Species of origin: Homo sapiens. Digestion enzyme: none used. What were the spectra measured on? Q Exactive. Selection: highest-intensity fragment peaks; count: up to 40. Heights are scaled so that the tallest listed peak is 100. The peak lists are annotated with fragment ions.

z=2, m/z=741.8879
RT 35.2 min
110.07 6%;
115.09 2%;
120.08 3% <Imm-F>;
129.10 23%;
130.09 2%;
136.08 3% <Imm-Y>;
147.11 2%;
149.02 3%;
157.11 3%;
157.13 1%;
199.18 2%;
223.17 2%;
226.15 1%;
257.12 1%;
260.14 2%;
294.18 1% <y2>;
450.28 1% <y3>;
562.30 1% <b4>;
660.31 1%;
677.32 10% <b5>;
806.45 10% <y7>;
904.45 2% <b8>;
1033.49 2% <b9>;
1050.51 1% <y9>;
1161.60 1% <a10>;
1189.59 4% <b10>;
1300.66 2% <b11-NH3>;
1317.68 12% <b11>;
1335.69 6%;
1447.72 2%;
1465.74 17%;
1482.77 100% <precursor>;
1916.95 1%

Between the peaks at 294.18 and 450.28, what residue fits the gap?
Spacing 156.10 -> arginine (R), residue mass 156.10.

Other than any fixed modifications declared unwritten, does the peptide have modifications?
No modification to report.

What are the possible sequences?
RYLEDGGLERKF, probability 0.99

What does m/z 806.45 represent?
m/z 806.45 is labelled y7, which refers to the last 7 residues (GGLERKF), charge 1+.

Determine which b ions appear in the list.
b4, b5, b8, b9, b10 and b11.